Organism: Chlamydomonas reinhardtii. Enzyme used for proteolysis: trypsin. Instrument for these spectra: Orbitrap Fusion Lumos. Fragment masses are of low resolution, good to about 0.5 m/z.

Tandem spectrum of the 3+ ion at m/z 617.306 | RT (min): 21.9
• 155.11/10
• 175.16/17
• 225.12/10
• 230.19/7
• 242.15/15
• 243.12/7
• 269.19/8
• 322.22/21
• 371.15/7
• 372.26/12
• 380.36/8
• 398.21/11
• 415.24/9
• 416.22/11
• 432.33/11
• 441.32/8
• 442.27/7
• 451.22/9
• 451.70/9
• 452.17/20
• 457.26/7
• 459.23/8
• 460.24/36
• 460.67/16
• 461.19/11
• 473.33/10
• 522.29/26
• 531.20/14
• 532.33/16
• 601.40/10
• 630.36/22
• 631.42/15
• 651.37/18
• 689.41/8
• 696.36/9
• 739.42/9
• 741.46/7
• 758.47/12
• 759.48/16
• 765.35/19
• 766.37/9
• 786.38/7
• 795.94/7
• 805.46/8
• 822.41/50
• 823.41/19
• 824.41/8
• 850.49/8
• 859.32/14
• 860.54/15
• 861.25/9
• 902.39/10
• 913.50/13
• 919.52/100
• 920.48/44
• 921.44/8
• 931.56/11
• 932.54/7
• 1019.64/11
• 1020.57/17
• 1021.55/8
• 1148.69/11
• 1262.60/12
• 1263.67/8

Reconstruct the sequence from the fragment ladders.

The 3+ precursor at m/z 617.306 corresponds to a neutral mass of 1848.896 Da.

y series | from C-terminus | start H2O + H+ (19.018):
y1 175.16: +156.14 = R
y2 322.22: +147.06 = F
y3 451.22: +129.00 = E
y4 522.29: +71.07 = A
y5 651.37: +129.08 = E
y6 765.35: +113.98 = N
y7 822.41: +57.06 = G
y8 919.52: +97.11 = P
y9 1020.57: +101.05 = T
From the final y ion to the whole peptide (MH+): 829.33 = an unread stretch

Here is the b series, read from the N-terminus and starting from a proton (1.007):
b(n) 372.26: +371.25 = an unread stretch
b(n) 473.33: +101.07 = T
b(n) 601.40: +128.07 = K/Q
b(n) 759.48: +158.08 = possibly A + S, or G + T
b(n) 931.56: +172.08 = possibly A + T, or D + G

The complement of y 1020.57 lies 70.86 from b 759.48: A

What the steps support is <gap 371.25>T(K/Q)<gap 158.08>ATPGNEAEFR; they leave the rest open.

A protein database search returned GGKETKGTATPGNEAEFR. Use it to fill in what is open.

The gap of 371.25 is GGKE, calculated 371.180.
The gap of 158.08 is GT, calculated 158.069.
Calculated mass 1848.897 Da; observed 1848.896 Da.

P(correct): 99%
Fragment matches:
| m/z | ion |
|---|---|
| 175.16 | y1 |
| 322.22 | y2 |
| 451.22 | y3 |
| 522.29 | y4 |
| 651.37 | y5 |
| 765.35 | y6 |
| 822.41 | y7 |
| 919.52 | y8 |
| 1020.57 | y9 |
| 689.41 | y13++ |
| 372.26 | b4 |
| 473.33 | b5 |
| 601.40 | b6 |
| 759.48 | b8 |
| 380.36 | b8++ |
| 416.22 | b9++ |
| 931.56 | b10 |
| 805.46 | y7-NH3 |
| 225.12 | b3-H2O |
| 741.46 | b8-H2O |
| 913.50 | b10-H2O |
| 457.26 | b10-H2O++ |
| 630.36 | a7 |
| 460.24 | y13+++ or y8++ |
| 766.37 | y6 M+1 |
| 823.41 | y7 M+1 |
| 920.48 | y8 M+1 |
| 932.54 | b10 M+1 |
| 1021.55 | y9 M+1 |